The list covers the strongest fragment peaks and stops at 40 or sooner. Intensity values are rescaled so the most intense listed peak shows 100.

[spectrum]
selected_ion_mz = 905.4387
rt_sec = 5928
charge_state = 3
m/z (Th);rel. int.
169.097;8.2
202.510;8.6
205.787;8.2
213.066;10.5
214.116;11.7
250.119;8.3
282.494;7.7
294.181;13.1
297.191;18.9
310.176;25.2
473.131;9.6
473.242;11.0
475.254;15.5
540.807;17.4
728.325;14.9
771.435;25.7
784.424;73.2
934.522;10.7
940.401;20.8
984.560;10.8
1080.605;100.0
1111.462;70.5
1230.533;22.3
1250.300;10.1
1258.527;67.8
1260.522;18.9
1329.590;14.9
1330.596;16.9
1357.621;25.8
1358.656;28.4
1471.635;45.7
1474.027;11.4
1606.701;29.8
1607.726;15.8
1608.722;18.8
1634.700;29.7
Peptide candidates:
* C(pyrocam)PFPSRPDNGFVNYPAKPTLYYK - doubtful
Observed mass: 2713.294 Da
What each peak is:
* 1080.605 = y9
* 784.424 = y6
* 1111.462 = b10
* 1258.527 = b11
* 1471.635 = b13
* 1606.701 = a14
* 1634.700 = b14
* 1357.621 = b12
* 310.176 = y2
* 1230.533 = a11
* 940.401 = b8
* 297.191 = int PAK
* 540.807 = y9 2+
* 475.254 = int PTLY
* 728.325 = b6
* 473.242 = y3
* 213.066 = a2
* 169.097 = int PA

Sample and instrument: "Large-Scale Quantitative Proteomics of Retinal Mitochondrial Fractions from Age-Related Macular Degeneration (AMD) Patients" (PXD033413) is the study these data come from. The material is from Homo sapiens. Experimental condition: material: retinal pigment epithelium, organelle-enriched fraction; clinical group: no AMD (Minnesota Grading System stage 1). The sample was digested using trypsin. Source instrument: Orbitrap Fusion Lumos.